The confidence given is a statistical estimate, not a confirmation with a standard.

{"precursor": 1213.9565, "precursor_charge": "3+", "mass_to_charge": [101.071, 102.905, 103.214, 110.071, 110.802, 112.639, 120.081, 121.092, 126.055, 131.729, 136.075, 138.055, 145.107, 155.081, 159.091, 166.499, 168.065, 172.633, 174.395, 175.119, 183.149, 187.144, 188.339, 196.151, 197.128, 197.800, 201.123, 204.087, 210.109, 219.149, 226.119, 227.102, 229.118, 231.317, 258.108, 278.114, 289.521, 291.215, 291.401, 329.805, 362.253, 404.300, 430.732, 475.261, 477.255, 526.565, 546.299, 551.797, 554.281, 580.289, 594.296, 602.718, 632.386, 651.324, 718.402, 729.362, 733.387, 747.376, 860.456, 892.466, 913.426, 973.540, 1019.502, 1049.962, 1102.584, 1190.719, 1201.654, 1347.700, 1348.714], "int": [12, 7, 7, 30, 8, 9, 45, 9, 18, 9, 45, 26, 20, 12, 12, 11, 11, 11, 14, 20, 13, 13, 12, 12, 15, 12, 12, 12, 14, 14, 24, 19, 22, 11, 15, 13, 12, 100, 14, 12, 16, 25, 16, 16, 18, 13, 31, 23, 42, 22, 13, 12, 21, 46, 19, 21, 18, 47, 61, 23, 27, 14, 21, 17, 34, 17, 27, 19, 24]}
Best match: [iTRAQ4plex]-TGTAASNLIEVFVDGQSVMVEPGTTVLQAC[Carbamidomethyl]EK[iTRAQ4plex], 90%
Precursor error: +1.7 ppm
Bonds covered: 13 of 31
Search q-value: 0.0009
Neutral mass: 3638.848 Da
Termini: one end was not made by the enzyme
Marked peaks:
ion	m/z
imm(Q)	101.071
imm(F)	120.081
y1	291.215
b4	475.261
b5	546.299
y3	580.289
y4	651.324
b7-H2O	729.362
b7	747.376
b8	860.456
y6	892.466
b9	973.540
b10	1102.584
b11	1201.654
y11	1347.700
b12	1348.714

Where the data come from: Organism of origin: Mus musculus. Conditions of this sample: material: sperm; itraq mix: Cmtm4 knockout and wild type. The proteins underwent trypsin digestion. The spectra were recorded on Q Exactive.